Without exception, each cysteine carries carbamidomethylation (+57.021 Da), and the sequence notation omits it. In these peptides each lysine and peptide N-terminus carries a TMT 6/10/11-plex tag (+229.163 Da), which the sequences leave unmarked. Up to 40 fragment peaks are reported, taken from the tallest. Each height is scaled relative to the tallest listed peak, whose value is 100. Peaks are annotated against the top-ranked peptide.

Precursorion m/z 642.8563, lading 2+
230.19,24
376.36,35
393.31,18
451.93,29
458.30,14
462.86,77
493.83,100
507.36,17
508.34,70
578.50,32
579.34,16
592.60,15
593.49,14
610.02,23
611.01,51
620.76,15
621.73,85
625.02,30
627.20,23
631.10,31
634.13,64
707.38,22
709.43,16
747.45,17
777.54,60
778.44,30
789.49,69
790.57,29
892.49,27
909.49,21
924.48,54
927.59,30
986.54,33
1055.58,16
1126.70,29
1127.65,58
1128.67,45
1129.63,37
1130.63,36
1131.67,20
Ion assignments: y1 +K (376.36), y2 +M (507.36), y3 +A (578.50), y5 +AQ (777.54), b1 +Y (393.31), b2 +D (508.34), b3 +A (579.34), b4 +Q (707.38), b6 +AM (909.49), y6 or b6-NH3 (892.49), p-H2O²⁺ (634.13)
Potential peptides:
#1 YDAQAMK (prob. 0.99)
Modified residues: only the fixed ones
Molecular formula: C51[13C]8H95N11[15N]2O16S
Calculated mass: 1283.6950 Da
Matched intensity: 27%
Backbone bonds with an ion: 6 of 6
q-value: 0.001
Protein match: Lipid scramblase CLPTM1L (Clptm1l, Q8BXA5)
Residues: 397-403
Measured neutral mass: 1283.698 Da
Residues whose order the peaks leave open: none

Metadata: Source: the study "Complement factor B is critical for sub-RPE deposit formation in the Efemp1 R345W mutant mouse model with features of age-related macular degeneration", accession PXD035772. The sample analysed here came from Mus musculus. Proteins were digested with trypsin. Mass spectrometer Orbitrap Fusion Lumos, fragmentation CID. Fragment masses are of low resolution, good to about 0.5 m/z.